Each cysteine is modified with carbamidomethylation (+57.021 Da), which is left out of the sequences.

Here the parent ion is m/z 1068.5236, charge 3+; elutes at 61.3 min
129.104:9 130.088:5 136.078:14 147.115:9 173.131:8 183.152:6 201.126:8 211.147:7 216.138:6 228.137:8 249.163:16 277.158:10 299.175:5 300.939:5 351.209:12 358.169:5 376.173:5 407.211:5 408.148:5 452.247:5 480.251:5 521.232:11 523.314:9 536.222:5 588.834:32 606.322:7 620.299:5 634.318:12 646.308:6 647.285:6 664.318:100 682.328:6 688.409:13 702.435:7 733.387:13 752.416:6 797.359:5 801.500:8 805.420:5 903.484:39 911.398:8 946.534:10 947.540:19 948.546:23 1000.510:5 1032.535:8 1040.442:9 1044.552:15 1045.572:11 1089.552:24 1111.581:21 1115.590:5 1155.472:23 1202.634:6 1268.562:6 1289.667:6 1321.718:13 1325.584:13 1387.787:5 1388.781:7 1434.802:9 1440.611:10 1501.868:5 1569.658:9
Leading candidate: LYEDLVSKYPIISIEDGLDENDW[Oxidation]EGFK
Probability: 90%
Molecular formula: C146H215N31O50; Calculated mass: 3202.5234 Da; Explained intensity: 57%; Taxon: Carnobacterium divergens
Assignments: 129.10 (y1-18); 130.09 (y1-17); 136.08 (imm. Y); 147.12 (y1); 173.13 (internal IS-28); 183.15 (internal PI-28); 201.13 (internal IS); 211.15 (internal PI); 216.14 (internal SK); 249.16 (a2); 277.16 (b2); 351.21 (y3); 358.17 (internal EDL); 408.15 (internal YED); 480.25 (y4); 521.23 (b4); 536.22 (internal W[Oxidation]EGF); 606.32 (a5); 634.32 (b5); 664.32 (y5-18); 682.33 (y5); 733.39 (b6); 752.42 (b13-18(2+)); 797.36 (y6); 911.40 (y7); 1040.44 (y8); 1111.58 (b9); 1155.47 (y9); 1268.56 (y10); 1321.72 (b11); 1325.58 (y11); 1434.80 (b12); 1440.61 (y12); 1569.66 (y13)

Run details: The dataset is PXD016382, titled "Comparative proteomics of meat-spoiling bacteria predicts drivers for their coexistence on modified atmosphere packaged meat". Sample conditions: material: bacterial cells; medium: meat simulation medium; time: exponential growth phase. Peptides were produced with trypsin as the protease. Data were collected with HCD fragmentation on Q Exactive HF-X.